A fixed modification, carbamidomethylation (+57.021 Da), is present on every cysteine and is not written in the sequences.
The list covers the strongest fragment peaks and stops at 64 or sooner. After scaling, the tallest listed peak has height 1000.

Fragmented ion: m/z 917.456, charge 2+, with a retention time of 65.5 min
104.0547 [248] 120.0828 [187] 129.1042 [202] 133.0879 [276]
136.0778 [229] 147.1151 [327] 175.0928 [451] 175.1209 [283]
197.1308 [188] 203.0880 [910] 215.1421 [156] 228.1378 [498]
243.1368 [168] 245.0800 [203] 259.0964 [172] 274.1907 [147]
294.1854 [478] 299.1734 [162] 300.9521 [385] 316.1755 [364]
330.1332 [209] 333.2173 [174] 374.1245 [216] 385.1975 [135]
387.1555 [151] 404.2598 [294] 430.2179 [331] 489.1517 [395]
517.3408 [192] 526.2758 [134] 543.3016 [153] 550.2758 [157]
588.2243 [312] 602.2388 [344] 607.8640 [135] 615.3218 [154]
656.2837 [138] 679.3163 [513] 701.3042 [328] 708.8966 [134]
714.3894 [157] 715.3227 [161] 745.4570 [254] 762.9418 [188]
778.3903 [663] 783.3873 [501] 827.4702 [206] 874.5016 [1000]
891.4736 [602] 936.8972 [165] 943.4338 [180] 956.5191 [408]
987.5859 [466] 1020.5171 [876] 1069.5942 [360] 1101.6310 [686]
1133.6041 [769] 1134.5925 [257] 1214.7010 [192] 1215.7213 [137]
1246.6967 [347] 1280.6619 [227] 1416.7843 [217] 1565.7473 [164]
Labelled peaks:
175.12 → y1
274.19 → y2
550.28 → y4
679.32 → y5
778.39 → y6
891.47 → y7
1020.52 → y8
1133.60 → y9
1246.70 → y10
330.13 → b3
588.22 → b5
701.30 → b6
943.43 → b8
615.32 → y5-CH4SO
714.39 → y6-CH4SO
827.47 → y7-CH4SO
956.52 → y8-CH4SO
374.12 → internal DEE
489.15 → internal DDEE
104.05 → imm M
ID: VDDEELLELVEM[Oxidation]EVR
How sure: 70%
Close rivals: VDDEELIELVEM[Oxidation]EVR (30%)
Observed mass: 1832.897 Da

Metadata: Conditions of this sample: material: bacterial cells; medium: meat simulation medium; time: exponential growth phase. Digestion of the proteins employed trypsin. Spectra from Q Exactive HF-X, fragmentation method HCD.